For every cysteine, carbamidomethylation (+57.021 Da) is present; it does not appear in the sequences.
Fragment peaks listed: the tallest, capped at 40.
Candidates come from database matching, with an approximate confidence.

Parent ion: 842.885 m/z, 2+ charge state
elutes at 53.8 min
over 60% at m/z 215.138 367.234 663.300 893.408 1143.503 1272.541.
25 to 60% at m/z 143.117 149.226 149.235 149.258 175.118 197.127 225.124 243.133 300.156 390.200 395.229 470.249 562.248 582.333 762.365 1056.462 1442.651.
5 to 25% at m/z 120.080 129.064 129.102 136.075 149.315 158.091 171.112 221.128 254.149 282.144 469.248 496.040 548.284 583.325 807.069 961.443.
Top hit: EIGIESYMVTGDNEK
Est. probability: 80%
Alternatives: ELGIESYMVTGDNEK (prob. 20%)
Measured neutral mass: 1683.755 Da
Annotation under the best match: y1-H2O 129.10, Y immonium 136.08, int IG-CO 143.12, int IG 171.11, a2 215.14, b2-H2O 225.12, b2 243.13, b3-H2O 282.14, b3 300.16, y3 390.20, b4-H2O 395.23, y5 562.25, y6 663.30, y7 762.37, y8 893.41, y9 1056.46, y10 1143.50, y11 1272.54, y13 1442.65

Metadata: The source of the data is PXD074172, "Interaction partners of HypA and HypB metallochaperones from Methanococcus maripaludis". Material from Methanococcus maripaludis was analysed. The study identifies proteins that interact with the nickel metallochaperones HypA and HypB in the methanogen Methanococcus maripaludis. Strep-tagged HypA or HypB was overexpressed in M. maripaludis and affinity purified, and co-purifying proteins were identified by LC-MS/MS. The sample: material: Strep-Tactin affinity-purified protein complexes. The enzyme used for digestion was trypsin. Data acquired on Orbitrap Fusion Lumos.